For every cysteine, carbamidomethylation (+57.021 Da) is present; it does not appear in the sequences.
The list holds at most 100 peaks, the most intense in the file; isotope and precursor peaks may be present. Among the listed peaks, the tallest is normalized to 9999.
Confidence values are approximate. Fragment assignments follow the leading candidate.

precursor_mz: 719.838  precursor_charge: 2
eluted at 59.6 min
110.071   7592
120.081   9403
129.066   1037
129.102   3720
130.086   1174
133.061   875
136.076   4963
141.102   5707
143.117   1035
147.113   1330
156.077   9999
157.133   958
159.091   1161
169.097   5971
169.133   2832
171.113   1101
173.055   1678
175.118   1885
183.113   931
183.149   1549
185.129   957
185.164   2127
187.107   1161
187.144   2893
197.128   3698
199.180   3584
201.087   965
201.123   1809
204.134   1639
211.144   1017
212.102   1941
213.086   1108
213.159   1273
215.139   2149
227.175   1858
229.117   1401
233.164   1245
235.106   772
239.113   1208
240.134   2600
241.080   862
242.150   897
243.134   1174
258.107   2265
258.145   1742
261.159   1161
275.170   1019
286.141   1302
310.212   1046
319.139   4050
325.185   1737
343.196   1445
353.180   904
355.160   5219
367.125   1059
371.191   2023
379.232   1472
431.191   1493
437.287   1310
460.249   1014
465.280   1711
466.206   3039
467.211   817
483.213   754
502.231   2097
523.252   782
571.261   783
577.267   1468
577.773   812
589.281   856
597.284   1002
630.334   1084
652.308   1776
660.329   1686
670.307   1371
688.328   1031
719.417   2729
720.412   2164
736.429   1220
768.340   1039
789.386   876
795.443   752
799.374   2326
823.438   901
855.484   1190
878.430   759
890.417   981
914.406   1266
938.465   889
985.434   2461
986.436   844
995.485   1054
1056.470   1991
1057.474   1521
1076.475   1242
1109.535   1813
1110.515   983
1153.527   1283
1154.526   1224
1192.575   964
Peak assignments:
110.07 Imm-H
120.08 Imm-F
136.08 Imm-Y
156.08 y1
173.06 b2
240.13 internal-PAA
258.11 internal-AAD
258.15 a3
286.14 b3
319.14 y2
355.16 internal-PAAD
466.21 y3
467.21 y3 13C
502.23 internal-PAADF
577.27 y10++
577.77 y10++ 13C
652.31 y5
799.37 y6
914.41 y7
985.43 y8
986.44 y8 13C
1056.47 y9
1057.47 y9 13C
1153.53 y10
1154.53 y10 13C
Top candidate: DGLPAADFSVFYH (0.99)
Modified residues: none; Elemental formula: C68H91N15O20; Calculated monoisotopic mass: 1437.6565 Da; Share of listed intensity explained: 39%; Bond coverage: 10 of 12; Termini: one end was not made by the enzyme

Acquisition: The peptides result from digestion with trypsin. Instrument: Q Exactive, HCD.